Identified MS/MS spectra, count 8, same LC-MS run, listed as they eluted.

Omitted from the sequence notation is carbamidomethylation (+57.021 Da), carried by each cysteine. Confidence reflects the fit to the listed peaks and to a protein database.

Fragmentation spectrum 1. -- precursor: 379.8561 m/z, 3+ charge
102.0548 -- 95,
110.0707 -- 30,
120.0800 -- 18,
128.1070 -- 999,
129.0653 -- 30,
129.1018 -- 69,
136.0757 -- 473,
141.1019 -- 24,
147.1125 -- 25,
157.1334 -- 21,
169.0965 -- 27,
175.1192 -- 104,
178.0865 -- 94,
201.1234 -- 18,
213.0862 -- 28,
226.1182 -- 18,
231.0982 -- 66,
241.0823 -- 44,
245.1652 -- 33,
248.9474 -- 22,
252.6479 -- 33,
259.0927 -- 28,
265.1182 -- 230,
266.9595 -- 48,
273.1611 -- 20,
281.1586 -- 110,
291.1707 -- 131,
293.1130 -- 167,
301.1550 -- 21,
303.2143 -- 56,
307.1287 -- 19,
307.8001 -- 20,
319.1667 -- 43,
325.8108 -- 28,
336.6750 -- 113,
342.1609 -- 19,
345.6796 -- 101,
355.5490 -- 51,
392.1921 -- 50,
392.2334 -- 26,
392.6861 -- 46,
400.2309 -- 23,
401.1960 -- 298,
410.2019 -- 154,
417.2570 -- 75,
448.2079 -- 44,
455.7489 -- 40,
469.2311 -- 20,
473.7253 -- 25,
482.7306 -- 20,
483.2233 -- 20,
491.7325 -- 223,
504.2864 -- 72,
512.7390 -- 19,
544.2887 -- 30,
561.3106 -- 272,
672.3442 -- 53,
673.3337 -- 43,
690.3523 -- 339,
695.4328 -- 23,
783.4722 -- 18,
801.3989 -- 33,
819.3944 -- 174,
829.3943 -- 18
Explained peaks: 175.1192 is y1 +R, 303.2143 is y2 +K, 417.2570 is y3 +N, 504.2864 is y4 +S, 252.6479 is y4^2, 561.3106 is y5 +G, 281.1586 is y5^2, 690.3523 is y6 +E, 345.6796 is y6^2, 819.3944 is y7 +E, 410.2019 is y7^2, 491.7325 is y8^2 +Y, 319.1667 is b2 +(ac)-LY, 448.2079 is b3 +E, 400.2309 is y3-NH3, 544.2887 is y5-NH3, 672.3442 is y6-H2O, 336.6750 is y6-H2O^2, 401.1960 is y7-H2O^2, 482.7306 is y8-H2O^2, 483.2233 is y8-NH3^2, 301.1550 is b2-H2O, 128.1070 is a1, 291.1707 is a2, 231.0982 is int EE-CO, 241.0823 is int EE-H2O, 259.0927 is int EE, 265.1182 is int YE-CO, 293.1130 is int YE, 102.0548 is imm(E), 136.0757 is imm(Y)
Candidate: (ac)-LYEEGSNKR
Probability correct: 0.99
Mass error: +0.2 ppm
Bonds covered: 8 of 8
Neutral mass: 1136.546 Da

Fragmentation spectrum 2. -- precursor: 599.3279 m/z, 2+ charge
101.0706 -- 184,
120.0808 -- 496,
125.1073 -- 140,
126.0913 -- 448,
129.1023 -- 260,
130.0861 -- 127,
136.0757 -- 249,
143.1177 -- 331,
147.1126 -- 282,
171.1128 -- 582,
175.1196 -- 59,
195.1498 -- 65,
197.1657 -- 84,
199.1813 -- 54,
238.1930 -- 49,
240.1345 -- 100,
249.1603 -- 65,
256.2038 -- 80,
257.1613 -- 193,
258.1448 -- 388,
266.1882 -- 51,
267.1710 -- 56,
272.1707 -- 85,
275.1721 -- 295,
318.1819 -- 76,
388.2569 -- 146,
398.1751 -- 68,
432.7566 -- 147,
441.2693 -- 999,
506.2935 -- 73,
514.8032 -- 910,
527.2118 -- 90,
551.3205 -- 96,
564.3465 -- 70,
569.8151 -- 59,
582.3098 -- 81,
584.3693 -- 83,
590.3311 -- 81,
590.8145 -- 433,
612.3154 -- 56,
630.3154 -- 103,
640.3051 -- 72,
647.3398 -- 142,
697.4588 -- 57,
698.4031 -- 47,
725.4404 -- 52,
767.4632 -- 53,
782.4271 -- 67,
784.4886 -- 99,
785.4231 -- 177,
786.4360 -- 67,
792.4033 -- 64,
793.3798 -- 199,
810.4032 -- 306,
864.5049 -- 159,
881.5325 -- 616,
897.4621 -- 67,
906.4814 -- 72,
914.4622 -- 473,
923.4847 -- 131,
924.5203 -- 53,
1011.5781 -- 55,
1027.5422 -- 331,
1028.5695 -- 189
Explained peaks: 147.1126 is y1 +K, 275.1721 is y2 +Q, 388.2569 is y3 +I, 551.3205 is y4 +Y, 785.4231 is y6 +SF, 914.4622 is y7 +E, 1027.5422 is y8 +L, 171.1128 is b1 +(ac)-K, 647.3398 is b5, 810.4032 is b6 +Y, 923.4847 is b7 +I, 129.1023 is y1-H2O, 130.0861 is y1-NH3, 257.1613 is y2-H2O, 258.1448 is y2-NH3, 266.1882 is b2-H2O, 267.1710 is b2-NH3, 630.3154 is b5-NH3, 792.4033 is b6-H2O, 793.3798 is b6-NH3, 143.1177 is a1, 256.2038 is a2, 590.3311 is precursor-H2O^2, 590.8145 is precursor-NH3^2, 527.2118 is int ESFY, 101.0706 is imm(Q), 120.0808 is imm(F), 136.0757 is imm(Y)
Candidate: (ac)-KLESFYIQK
Probability correct: 0.99
Mass error: -2.4 ppm
Bonds covered: 7 of 8
Neutral mass: 1196.641 Da

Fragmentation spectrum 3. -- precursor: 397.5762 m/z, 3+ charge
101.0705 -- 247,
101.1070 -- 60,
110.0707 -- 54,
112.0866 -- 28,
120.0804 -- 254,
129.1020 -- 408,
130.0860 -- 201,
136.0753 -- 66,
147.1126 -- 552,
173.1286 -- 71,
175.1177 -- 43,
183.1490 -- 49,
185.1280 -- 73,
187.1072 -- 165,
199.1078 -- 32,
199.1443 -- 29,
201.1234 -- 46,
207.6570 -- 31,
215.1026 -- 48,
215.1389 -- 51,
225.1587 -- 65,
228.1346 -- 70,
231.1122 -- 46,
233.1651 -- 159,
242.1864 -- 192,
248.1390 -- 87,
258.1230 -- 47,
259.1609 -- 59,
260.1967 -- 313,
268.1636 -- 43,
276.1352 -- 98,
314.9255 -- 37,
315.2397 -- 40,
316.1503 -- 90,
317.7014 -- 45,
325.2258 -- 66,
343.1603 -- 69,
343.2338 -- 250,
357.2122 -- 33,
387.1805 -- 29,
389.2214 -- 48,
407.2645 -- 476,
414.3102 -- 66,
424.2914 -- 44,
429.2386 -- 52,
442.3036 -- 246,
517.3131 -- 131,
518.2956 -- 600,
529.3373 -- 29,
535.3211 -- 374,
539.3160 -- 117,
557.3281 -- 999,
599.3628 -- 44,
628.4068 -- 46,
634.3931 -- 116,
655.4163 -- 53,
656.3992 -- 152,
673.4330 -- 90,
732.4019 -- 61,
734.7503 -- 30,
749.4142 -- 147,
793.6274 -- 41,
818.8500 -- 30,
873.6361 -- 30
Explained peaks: 147.1126 is y1 +K, 260.1967 is y2 +L, 407.2645 is y3 +F, 535.3211 is y4 +Q, 268.1636 is y4^2, 634.3931 is y5 +V, 317.7014 is y5^2, 749.4142 is y6 +D, 242.1864 is b2 +KL, 343.2338 is b3 +T, 442.3036 is b4 +V, 557.3281 is b5 +D, 656.3992 is b6 +V, 129.1020 is y1-H2O, 130.0860 is y1-NH3, 517.3131 is y4-H2O, 518.2956 is y4-NH3, 225.1587 is b2-NH3, 325.2258 is b3-H2O, 424.2914 is b4-H2O, 539.3160 is b5-H2O, 101.1070 is a1, 315.2397 is a3, 414.3102 is a4, 529.3373 is a5, 628.4068 is a6, 173.1286 is int TV-CO, 187.1072 is int VD-CO, 201.1234 is int TV, 215.1026 is int VD, 215.1389 is int LT, 228.1346 is int VQ, 248.1390 is int QF-CO, 276.1352 is int QF, 316.1503 is int TVD, 343.1603 is int DVQ, 389.2214 is int QFL, 101.0705 is imm(Q), 120.0804 is imm(F)
Candidate: KLTVDVQFLK
Probability correct: 0.99
Mass error: -0.2 ppm
Bonds covered: 8 of 9
Neutral mass: 1189.707 Da

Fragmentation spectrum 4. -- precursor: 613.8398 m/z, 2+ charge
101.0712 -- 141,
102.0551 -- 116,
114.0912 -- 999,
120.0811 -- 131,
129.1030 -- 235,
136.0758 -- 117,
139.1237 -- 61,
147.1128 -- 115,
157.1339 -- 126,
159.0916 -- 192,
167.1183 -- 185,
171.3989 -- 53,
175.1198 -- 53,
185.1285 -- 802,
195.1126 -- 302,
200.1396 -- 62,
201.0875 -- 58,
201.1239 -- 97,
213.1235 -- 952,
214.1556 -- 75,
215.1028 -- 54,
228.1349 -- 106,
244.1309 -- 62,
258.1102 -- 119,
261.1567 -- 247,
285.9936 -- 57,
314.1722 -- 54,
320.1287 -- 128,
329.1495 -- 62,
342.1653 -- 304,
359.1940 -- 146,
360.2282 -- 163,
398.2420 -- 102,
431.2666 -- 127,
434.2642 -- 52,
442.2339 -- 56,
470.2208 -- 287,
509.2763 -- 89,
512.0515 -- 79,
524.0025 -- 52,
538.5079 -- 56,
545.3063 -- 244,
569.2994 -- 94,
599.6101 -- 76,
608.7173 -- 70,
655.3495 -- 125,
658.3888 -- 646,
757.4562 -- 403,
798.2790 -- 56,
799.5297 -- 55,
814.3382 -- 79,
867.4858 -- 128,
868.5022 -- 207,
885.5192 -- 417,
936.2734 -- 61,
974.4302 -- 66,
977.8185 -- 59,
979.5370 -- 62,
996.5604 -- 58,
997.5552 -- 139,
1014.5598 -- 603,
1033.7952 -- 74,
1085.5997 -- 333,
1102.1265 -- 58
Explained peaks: 147.1128 is y1 +K, 261.1567 is y2 +N, 360.2282 is y3 +V, 431.2666 is y4 +A, 545.3063 is y5 +N, 658.3888 is y6 +L, 757.4562 is y7 +V, 885.5192 is y8 +Q, 1014.5598 is y9 +E, 1085.5997 is y10 +A, 213.1235 is b2 +(ac)-VA, 342.1653 is b3 +E, 470.2208 is b4 +Q, 569.2994 is b5 +V, 129.1030 is y1-H2O, 244.1309 is y2-NH3, 868.5022 is y8-NH3, 996.5604 is y9-H2O, 195.1126 is b2-H2O, 114.0912 is a1, 185.1285 is a2, 314.1722 is a3, 442.2339 is a4, 200.1396 is int QV-CO, 201.0875 is int AE, 228.1349 is int QV, 258.1102 is int EQ, 398.2420 is int VLNA, 101.0712 is imm(Q), 102.0551 is imm(E)
Candidate: (ac)-VAEQVLNAVNK
Probability correct: 0.99
Mass error: -1.3 ppm
Bonds covered: 10 of 10
Neutral mass: 1225.665 Da

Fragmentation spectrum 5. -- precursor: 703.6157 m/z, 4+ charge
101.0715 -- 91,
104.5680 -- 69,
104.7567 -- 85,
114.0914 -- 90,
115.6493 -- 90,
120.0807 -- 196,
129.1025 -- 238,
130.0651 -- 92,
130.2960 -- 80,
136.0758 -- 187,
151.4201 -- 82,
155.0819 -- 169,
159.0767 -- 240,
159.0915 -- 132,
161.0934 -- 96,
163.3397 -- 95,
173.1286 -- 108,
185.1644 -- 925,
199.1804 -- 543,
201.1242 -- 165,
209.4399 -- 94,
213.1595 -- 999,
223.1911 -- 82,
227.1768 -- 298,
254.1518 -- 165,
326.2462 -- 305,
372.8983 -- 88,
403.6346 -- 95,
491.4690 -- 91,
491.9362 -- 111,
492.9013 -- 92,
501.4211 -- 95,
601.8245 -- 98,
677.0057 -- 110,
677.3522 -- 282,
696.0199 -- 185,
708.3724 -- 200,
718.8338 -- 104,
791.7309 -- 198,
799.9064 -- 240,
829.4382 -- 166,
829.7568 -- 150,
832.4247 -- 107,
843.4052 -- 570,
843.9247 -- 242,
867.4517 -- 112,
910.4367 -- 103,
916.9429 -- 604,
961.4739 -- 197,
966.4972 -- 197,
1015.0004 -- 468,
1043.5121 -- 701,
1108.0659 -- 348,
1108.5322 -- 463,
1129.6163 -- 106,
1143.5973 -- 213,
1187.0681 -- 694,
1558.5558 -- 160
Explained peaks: 832.4247 is y7, 961.4739 is y8 +E, 601.8245 is y10^2 +LK, 799.9064 is y14^2, 843.4052 is y15^2 +S, 916.9429 is y16^2 +F, 1015.0004 is y18^2 +PV, 677.0057 is y18^3, 1043.5121 is y19^2 +G, 696.0199 is y19^3, 1187.0681 is y22^2 +SAE, 791.7309 is y22^3, 213.1595 is b2 +VI, 326.2462 is b3 +I, 185.1644 is a2, 155.0819 is int GP, 159.0767 is int SA, 173.1286 is int IS-CO, 199.1804 is int II-CO, 201.1242 is int IS, 227.1768 is int II, 254.1518 is int GPV, 101.0715 is imm(Q), 120.0807 is imm(F)
Candidate: VIIISAEGPVFSSGHDLKELTEEQGR
Probability correct: 0.90
Mass error: -4.0 ppm
Bonds covered: 11 of 25
Neutral mass: 2810.434 Da

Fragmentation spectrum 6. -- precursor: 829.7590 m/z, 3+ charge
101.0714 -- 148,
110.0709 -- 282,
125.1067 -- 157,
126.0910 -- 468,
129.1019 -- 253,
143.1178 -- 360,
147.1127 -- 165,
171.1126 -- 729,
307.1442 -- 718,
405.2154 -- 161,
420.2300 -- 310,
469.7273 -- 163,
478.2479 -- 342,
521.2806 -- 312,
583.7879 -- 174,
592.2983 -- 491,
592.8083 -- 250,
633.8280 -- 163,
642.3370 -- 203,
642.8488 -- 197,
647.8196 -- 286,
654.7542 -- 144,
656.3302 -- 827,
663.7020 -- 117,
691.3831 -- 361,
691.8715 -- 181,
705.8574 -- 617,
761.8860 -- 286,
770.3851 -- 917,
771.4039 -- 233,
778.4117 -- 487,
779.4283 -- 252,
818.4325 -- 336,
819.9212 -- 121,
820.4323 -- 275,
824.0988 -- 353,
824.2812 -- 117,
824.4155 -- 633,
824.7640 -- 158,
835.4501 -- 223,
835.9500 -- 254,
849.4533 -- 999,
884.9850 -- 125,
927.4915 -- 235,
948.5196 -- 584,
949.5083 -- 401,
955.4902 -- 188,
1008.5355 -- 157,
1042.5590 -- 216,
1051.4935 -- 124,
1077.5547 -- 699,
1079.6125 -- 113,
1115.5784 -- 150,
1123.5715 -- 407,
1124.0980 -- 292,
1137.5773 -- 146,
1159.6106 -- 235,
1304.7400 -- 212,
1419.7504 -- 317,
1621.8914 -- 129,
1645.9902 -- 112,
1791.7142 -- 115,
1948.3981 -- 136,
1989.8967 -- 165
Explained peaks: 147.1127 is y1 +K, 307.1442 is y2 +C, 420.2300 is y3 +L, 521.2806 is y4 +T, 691.3831 is y6 +GL, 778.4117 is y7 +S, 849.4533 is y8 +A, 948.5196 is y9 +V, 1077.5547 is y10 +E, 1123.5715 is y19^2, 171.1126 is b1 +(ac)-K, 405.2154 is b3 +AY, 818.4325 is b6 +WQV, 955.4902 is b7 +H, 478.2479 is b7^2, 592.2983 is b9^2 +LD, 656.3302 is b10^2 +Q, 705.8574 is b11^2 +V, 770.3851 is b12^2 +E, 819.9212 is b13^2 +V, 129.1019 is y1-H2O, 1159.6106 is y11-NH3, 469.7273 is b7-NH3^2, 583.7879 is b9-NH3^2, 647.8196 is b10-NH3^2, 143.1178 is a1, 927.4915 is a7, 824.0988 is precursor-NH3^3, 101.0714 is imm(Q), 110.0709 is imm(H)
Candidate: (ac)-KAYWQVHLDQVEVASGLTLCK
Probability correct: 0.99
Mass error: -3.1 ppm
Bonds covered: 16 of 20
Neutral mass: 2486.255 Da

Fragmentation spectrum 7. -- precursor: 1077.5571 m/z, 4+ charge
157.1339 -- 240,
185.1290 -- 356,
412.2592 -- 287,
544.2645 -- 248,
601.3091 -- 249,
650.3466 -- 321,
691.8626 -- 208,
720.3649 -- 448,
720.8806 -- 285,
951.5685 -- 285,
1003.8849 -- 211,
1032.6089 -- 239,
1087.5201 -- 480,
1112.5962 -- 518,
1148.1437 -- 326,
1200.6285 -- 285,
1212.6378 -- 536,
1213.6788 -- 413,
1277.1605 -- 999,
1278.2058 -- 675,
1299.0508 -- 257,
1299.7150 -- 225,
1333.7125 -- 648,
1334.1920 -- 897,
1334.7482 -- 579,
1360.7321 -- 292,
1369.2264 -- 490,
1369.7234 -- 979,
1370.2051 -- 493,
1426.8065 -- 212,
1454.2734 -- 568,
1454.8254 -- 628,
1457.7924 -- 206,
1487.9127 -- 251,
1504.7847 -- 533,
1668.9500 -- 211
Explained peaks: 1112.5962 is y19^2, 1212.6378 is y21^2 +EA, 1277.1605 is y22^2 +E, 1333.7125 is y23^2 +I, 1369.2264 is y24^2 +A, 1454.2734 is y26^2 +GL, 1504.7847 is y27^2 +T, 185.1290 is b2 +LA, 412.2592 is b4 +IN, 1087.5201 is b10, 157.1339 is a2, 1369.7234 is y24^2+i
Candidate: LAINQGM(ox)EVDLVTGLAIEEACYAQTIPTKDRLEGLLAFK
Probability correct: 0.90
Mass error: -5.5 ppm
Bonds covered: 10 of 38
Neutral mass: 4306.199 Da

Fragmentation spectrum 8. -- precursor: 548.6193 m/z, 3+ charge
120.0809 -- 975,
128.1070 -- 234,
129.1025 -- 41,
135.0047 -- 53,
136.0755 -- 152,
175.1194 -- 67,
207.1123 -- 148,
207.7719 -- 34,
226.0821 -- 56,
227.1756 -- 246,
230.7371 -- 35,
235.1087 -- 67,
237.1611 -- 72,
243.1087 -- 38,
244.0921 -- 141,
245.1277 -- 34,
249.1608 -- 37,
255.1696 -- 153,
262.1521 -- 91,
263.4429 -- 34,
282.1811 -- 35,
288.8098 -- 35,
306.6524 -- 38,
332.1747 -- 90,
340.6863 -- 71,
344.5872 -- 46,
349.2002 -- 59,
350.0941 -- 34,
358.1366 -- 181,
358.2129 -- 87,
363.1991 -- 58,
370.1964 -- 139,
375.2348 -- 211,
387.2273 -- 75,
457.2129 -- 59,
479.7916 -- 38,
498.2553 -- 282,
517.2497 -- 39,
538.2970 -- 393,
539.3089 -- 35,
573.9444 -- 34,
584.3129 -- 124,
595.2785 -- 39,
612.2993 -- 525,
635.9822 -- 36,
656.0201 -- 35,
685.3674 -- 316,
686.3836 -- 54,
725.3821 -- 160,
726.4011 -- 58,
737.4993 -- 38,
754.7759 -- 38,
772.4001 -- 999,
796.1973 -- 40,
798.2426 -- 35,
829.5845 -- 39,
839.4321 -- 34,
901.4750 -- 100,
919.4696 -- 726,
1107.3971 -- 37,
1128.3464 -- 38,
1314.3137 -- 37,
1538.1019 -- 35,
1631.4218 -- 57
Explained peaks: 175.1194 is y1 +R, 262.1521 is y2 +S, 375.2348 is y3 +L, 538.2970 is y4 +Y, 685.3674 is y5 +F, 772.4001 is y6 +S, 919.4696 is y7 +F, 255.1696 is b2 +(ac)-LV, 370.1964 is b3 +D, 498.2553 is b4 +Q, 612.2993 is b5 +N, 725.3821 is b6 +I, 245.1277 is y2-NH3, 358.2129 is y3-NH3, 237.1611 is b2-H2O, 595.2785 is b5-NH3, 128.1070 is a1, 227.1756 is a2, 207.1123 is int FS-CO, 235.1087 is int FS, 243.1087 is int QN, 244.0921 is int DQ, 358.1366 is int DQN, 120.0809 is imm(F), 136.0755 is imm(Y)
Candidate: (ac)-LVDQNIFSFYLSR
Probability correct: 0.99
Mass error: +0.3 ppm
Bonds covered: 11 of 12
Neutral mass: 1642.836 Da

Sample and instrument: The origin of the sample is Homo sapiens. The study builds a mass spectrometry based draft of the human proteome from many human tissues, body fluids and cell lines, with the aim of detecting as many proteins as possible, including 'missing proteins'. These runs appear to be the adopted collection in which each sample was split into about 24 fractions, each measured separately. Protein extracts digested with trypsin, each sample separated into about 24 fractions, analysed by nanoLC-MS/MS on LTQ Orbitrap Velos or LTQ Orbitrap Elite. For digestion, trypsin was used. Ions fragmented via HCD.